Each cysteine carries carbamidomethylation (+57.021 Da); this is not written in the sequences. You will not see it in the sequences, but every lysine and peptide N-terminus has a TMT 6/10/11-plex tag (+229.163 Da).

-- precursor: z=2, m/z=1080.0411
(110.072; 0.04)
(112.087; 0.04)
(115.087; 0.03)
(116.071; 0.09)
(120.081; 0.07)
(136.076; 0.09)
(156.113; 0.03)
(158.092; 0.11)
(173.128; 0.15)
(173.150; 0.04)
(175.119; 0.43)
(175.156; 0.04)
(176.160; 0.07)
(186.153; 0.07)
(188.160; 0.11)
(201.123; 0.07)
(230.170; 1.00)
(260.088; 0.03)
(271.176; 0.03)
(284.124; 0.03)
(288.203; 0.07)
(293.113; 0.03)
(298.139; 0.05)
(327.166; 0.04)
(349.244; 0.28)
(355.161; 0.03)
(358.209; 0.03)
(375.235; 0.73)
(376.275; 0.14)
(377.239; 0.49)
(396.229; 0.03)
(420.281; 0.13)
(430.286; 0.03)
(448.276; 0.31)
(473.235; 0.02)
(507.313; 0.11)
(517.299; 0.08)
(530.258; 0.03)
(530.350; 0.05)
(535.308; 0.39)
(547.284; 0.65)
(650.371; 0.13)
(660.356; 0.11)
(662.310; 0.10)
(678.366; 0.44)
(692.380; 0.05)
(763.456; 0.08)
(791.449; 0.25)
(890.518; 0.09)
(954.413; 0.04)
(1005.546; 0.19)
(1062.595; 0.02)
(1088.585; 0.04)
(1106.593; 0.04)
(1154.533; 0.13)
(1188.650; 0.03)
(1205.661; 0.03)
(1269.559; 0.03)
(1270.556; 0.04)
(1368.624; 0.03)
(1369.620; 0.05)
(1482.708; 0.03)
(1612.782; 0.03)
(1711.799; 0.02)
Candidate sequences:
  FASE[Methyl]IVDTVYEDGDSIR [probable, 90%]
Modified residues: methylation on E4 | Theoretical neutral mass: 2158.0633 Da | Mass error: +2.0 ppm | Matched intensity: 87% | Bond coverage: 14 of 16 | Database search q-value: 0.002 | Species: Mus musculus
Fragment assignments:
(110.072; 0.04) = n/a
(112.087; 0.04) = Imm-R-NH3
(115.087; 0.03) = n/a
(116.071; 0.09) = n/a
(120.081; 0.07) = Imm-F
(136.076; 0.09) = Imm-Y
(156.113; 0.03) = n/a
(158.092; 0.11) = y1-NH3+
(173.128; 0.15) = internal TV-CO
(173.150; 0.04) = n/a
(175.119; 0.43) = y1+
(175.156; 0.04) = n/a
(176.160; 0.07) = n/a
(186.153; 0.07) = n/a
(188.160; 0.11) = n/a
(201.123; 0.07) = internal TV
(230.170; 1.00) = whole tag
(260.088; 0.03) = internal GDS
(271.176; 0.03) = y2-NH3+
(284.124; 0.03) = n/a
(288.203; 0.07) = y2+
(293.113; 0.03) = internal YE
(298.139; 0.05) = n/a
(327.166; 0.04) = n/a
(349.244; 0.28) = a1+
(355.161; 0.03) = n/a
(358.209; 0.03) = y3-NH3+
(375.235; 0.73) = y3+
(376.275; 0.14) = n/a
(377.239; 0.49) = b1+
(396.229; 0.03) = n/a
(420.281; 0.13) = a2+
(430.286; 0.03) = n/a
(448.276; 0.31) = b2+
(473.235; 0.02) = y4-NH3+
(507.313; 0.11) = a3+
(517.299; 0.08) = b3-H2O+
(530.258; 0.03) = y5-NH3+
(530.350; 0.05) = n/a
(535.308; 0.39) = b3+
(547.284; 0.65) = y5+
(650.371; 0.13) = a4+
(660.356; 0.11) = b4-H2O+
(662.310; 0.10) = y6+
(678.366; 0.44) = b4+
(692.380; 0.05) = n/a
(763.456; 0.08) = a5+
(791.449; 0.25) = b5+
(890.518; 0.09) = b6+
(954.413; 0.04) = y8+
(1005.546; 0.19) = b7+
(1062.595; 0.02) = n/a
(1088.585; 0.04) = b8-H2O+
(1106.593; 0.04) = b8+
(1154.533; 0.13) = y10+
(1188.650; 0.03) = n/a
(1205.661; 0.03) = b9+
(1269.559; 0.03) = y11+
(1270.556; 0.04) = y11+ M+1
(1368.624; 0.03) = y12+
(1369.620; 0.05) = n/a
(1482.708; 0.03) = n/a
(1612.782; 0.03) = b12+
(1711.799; 0.02) = y15+

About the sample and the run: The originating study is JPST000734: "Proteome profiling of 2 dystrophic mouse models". Sample organism: Mus musculus. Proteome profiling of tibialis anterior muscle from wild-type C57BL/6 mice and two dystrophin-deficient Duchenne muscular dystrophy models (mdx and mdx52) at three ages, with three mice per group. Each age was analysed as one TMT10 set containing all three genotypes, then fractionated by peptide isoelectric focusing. Sample details: strain: C57BL/6 background; material: tibialis anterior muscle; health: mixed: healthy and Duchenne muscular dystrophy models; multiplexed genotypes: wild type, mdx, mdx52 (3 mice each); fraction: IEF fraction 07. Protease for the digest: trypsin. How were the spectra acquired? On Q Exactive, using HCD.